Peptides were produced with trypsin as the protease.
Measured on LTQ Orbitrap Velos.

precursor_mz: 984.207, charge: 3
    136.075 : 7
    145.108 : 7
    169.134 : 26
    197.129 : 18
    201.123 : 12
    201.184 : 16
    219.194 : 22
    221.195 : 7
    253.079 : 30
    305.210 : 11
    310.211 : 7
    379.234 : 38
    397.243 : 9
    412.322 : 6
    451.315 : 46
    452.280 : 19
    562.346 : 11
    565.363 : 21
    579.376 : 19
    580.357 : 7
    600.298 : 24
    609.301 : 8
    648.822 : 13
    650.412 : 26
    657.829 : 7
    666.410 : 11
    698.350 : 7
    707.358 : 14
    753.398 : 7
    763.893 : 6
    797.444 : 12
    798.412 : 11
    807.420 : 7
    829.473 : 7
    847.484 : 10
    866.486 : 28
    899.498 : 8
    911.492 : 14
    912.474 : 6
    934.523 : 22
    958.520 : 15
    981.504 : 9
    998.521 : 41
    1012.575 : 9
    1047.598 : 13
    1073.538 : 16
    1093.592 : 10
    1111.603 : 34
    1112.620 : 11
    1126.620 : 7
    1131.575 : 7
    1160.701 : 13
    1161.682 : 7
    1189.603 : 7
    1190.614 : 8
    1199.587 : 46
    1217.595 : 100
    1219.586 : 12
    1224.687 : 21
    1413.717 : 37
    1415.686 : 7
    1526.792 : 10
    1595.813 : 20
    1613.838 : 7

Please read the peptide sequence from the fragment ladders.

With m/z 984.207 and charge 3+, the precursor has a neutral mass of 2949.599 Da.

y series, read from the C-terminus, starting from water plus a proton (19.018):
y1 451.315: +432.297 = K(+304.21)
y2 579.376: +128.061 = Q
y3 650.412: +71.036 = A
y4 797.444: +147.032 = M(+15.99)
y5 911.492: +114.048 = N
y6 998.521: +87.029 = S
y7 1111.603: +113.082 = L/I
y8 1224.687: +113.084 = L/I
Step from the last y ion to MH+: 1725.92 = unidentified residues

The b ions, taken from the N-terminus, build up from a proton (1.007):
b1 452.280: +451.273 = F with the terminal +304.21
b2 565.363: +113.083 = L/I
b3 666.410: +101.047 = T
b4 829.473: +163.063 = Y
b5 958.520: +129.047 = E
b6 1073.538: +115.018 = D
b8 1217.595: +144.057 = possibly G + S (order not shown)
b10 1413.717: +196.122 = possibly P + V (order not shown)
b11 1526.792: +113.075 = L/I
b12 1613.838: +87.046 = S

The complement of y 1224.687 lies 113.09 from b 1613.838: L/I

These singly charged ions give only part of the sequence: [iTRAQ8plex]-FLTYED<gap 144.057><gap 196.122>LSLLLSNM[Oxidation]AQK[iTRAQ8plex]. Leu and Ile weigh the same, so both are written L.

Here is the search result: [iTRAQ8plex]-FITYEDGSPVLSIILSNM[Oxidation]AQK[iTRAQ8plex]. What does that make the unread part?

- GS: calculated 144.053, observed 144.057
- PV: calculated 196.121, observed 196.122
Total: 2949.598 Da calculated, 2949.599 Da from the precursor.

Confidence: 99%
Fragment assignments:
451.315 y1
579.376 y2
650.412 y3
797.444 y4
911.492 y5
998.521 y6
1111.603 y7
1224.687 y8
452.280 b1
565.363 b2
666.410 b3
829.473 b4
958.520 b5
1073.538 b6
1217.595 b8
1413.717 b10
1526.792 b11
1613.838 b12
562.346 y2-NH3
934.523 y6-CH4SO
1093.592 y7-H2O
1199.587 b8-H2O
1595.813 b12-H2O
1189.603 a8
169.134 internal PV-CO
197.129 internal PV
201.123 internal LS
310.211 internal PVL
397.243 internal SPVL
136.075 imm Y
305.210 cleaved tag
1190.614 a8 13C